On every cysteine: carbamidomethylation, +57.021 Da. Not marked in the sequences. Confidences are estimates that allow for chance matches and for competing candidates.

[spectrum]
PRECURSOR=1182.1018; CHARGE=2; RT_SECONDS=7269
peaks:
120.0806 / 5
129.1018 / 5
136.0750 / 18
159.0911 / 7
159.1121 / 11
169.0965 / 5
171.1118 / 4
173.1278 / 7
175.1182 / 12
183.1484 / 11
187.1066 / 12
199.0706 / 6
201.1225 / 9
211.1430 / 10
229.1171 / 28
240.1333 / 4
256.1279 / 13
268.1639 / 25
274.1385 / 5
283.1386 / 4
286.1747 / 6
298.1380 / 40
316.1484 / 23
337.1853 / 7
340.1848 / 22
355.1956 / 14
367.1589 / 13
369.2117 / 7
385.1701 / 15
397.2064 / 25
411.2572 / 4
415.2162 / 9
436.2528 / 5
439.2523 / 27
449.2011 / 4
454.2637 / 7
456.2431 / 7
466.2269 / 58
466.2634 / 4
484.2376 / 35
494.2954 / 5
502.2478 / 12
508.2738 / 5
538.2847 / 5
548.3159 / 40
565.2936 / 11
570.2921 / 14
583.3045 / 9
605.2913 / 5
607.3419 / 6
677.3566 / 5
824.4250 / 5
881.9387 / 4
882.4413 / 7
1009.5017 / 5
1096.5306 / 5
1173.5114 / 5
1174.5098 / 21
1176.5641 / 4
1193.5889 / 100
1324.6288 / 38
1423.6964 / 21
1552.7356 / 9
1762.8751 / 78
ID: VESVSVPLEVMPSGQFEPLYR, very high, 99%
PTMs: none; Chemical formula: C107H167N25O33S; Precursor error: +0.5 ppm; Bond coverage: 15 of 20; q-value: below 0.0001; Observed mass: 2362.189 Da
Annotation:
ion	m/z
immonium F	120.0806
immonium Y	136.0750
SV-CO internal	159.1121
SV-H2O internal	169.0965
y1	175.1182
PL-CO internal	183.1484
SV internal	187.1066
a2	201.1225
PL internal	211.1430
b2	229.1171
SVS-H2O internal	256.1279
VSV-H2O internal	268.1639
SVS internal	274.1385
VSV internal	286.1747
b3-H2O	298.1380
b3	316.1484
PLE internal	340.1848
b4-H2O	397.2064
b4	415.2162
VPLE internal	439.2523
b5-H2O	484.2376
b5	502.2478
y4	548.3159
PLEVM internal	570.2921
b6-H2O	583.3045
y5	677.3566
y6	824.4250
y15^2	881.9387
y15^2 iso1	882.4413
y8	1009.5017
y9	1096.5306
y10-NH3	1176.5641
y10	1193.5889
y11	1324.6288
y12	1423.6964
y13	1552.7356
y15	1762.8751

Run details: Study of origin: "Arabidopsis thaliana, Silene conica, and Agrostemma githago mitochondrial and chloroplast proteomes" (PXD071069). Recorded for this sample: organism: Arabidopsis thaliana; strain: Col-0; material: purified chloroplasts from rosette leaves; time: about 9 weeks after sowing; medium: potting mix, short day (10 h light); extract: PreOmics iST lysis, S-trap tryptic digest. The peptides result from digestion with trypsin. Instrument used: Q Exactive HF. Fragmentation used: HCD.